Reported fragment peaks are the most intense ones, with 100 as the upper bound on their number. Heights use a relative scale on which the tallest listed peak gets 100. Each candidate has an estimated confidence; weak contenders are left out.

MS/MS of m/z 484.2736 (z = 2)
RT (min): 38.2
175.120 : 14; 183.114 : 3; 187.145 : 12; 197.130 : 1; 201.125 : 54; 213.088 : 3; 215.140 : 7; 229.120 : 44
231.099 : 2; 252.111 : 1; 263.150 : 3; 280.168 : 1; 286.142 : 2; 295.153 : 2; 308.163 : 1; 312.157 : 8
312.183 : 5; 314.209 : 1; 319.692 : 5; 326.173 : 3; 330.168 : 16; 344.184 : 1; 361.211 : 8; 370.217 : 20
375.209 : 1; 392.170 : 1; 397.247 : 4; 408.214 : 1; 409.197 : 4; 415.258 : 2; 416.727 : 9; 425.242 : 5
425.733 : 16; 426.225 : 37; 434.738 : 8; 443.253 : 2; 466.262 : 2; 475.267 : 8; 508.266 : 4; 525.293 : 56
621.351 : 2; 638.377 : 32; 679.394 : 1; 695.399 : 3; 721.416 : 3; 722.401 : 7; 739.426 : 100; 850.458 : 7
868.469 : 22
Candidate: VETLVNHR, probability 99%
Mass error: +8.2 ppm; Cleavages seen: 7 of 7; From protein: Sorting nexin-1 (SNX1, Q13596)
Labelled peaks:
175.120: y1
187.145: int TL-CO
197.130: int TL-H2O
201.125: a2
213.088: int ET-H2O
215.140: int TL
229.120: b2
231.099: int ET
252.111: int NH
263.150: y4^2
295.153: y2-NH3
312.157: b3-H2O
312.183: y2
314.209: int TLV
319.692: y5^2
326.173: int ETL-H2O
330.168: b3
344.184: int ETL
361.211: y6-H2O^2
370.217: y6^2
408.214: y3-H2O
409.197: y3-NH3
415.258: a4
425.242: b4-H2O
425.733: y7-H2O^2
426.225: y3
434.738: y7^2
443.253: b4
475.267: parent-H2O^2
508.266: y4-NH3
525.293: y4
621.351: y5-NH3
638.377: y5
721.416: y6-H2O
722.401: y6-NH3
739.426: y6
850.458: y7-H2O
868.469: y7

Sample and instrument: Sample origin: Homo sapiens. Fragmentation was carried out by HCD.